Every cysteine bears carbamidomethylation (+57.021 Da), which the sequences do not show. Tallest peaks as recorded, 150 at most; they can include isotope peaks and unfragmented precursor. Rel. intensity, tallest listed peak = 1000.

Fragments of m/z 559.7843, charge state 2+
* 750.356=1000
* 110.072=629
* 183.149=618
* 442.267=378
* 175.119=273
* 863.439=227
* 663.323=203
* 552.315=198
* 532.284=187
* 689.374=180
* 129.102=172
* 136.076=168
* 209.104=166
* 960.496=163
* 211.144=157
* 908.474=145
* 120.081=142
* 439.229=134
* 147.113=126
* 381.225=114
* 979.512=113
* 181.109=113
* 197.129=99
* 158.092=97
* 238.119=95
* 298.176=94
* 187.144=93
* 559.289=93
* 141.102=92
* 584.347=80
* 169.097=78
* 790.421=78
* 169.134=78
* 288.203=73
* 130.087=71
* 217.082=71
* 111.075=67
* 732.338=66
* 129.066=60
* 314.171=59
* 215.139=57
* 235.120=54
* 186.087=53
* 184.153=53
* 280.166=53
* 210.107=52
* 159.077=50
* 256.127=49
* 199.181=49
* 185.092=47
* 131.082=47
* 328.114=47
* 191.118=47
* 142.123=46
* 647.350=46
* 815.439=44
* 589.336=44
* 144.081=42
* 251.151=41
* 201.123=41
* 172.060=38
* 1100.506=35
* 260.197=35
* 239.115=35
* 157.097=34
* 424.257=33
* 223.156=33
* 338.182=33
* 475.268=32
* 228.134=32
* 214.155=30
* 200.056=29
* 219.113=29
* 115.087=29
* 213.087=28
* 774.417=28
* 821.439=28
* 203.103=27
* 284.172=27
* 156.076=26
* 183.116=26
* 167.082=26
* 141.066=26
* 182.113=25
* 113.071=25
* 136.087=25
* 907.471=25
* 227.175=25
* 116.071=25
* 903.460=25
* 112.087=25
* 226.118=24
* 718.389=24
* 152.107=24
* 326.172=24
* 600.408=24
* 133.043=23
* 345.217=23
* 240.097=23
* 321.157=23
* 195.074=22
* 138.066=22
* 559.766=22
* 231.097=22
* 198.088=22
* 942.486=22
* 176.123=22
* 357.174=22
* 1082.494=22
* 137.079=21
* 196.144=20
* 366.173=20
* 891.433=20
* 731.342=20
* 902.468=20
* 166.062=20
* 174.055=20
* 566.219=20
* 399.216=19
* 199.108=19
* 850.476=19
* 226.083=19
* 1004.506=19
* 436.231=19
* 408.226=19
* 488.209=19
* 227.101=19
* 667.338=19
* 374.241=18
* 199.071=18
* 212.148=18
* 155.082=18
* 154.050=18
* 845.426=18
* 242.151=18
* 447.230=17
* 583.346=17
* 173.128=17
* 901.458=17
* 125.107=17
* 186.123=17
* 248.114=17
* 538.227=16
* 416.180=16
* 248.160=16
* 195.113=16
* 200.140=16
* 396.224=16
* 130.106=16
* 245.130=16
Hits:
1. ASPISMGSNVR	0.99
Mods: none
Explained intensity: 28%
Cleavages seen: 8 of 10
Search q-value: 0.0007
Stretches of unproven order: A1-S2, N9-V10
Peaks accounted for:
| m/z | ion |
|---|---|
| 175.119 | y_1+ |
| 475.268 | y_4+ |
| 532.284 | y_5+ |
| 663.323 | y_6+ |
| 750.356 | y_7+ |
| 863.439 | y_8+ |
| 960.496 | y_9+ |
| 159.077 | b_2+ |
| 256.127 | b_3+ |
| 731.342 | b_8+ |
| 158.092 | y_1-NH3+ |
| 732.338 | y_7-H2O+ |
| 845.426 | y_8-H2O+ |
| 942.486 | y_9-H2O+ |
| 141.066 | b_2-H2O+ |
| 238.119 | b_3-H2O+ |
| 131.082 | a_2+ |
| 228.134 | a_3+ |
| 280.166 | internal SPI-H2O |
| 298.176 | internal SPI |
| 112.087 | imm(R-NH3) |
| 176.123 | y_1+ 13C |

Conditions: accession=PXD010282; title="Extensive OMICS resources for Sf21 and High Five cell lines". Species listed for the study: Spodoptera frugiperda and Trichoplusia ni. Proteins were subjected to digestion with trypsin. Fragment m/z values are singly charged equivalents where a charge could be assigned, and as recorded otherwise.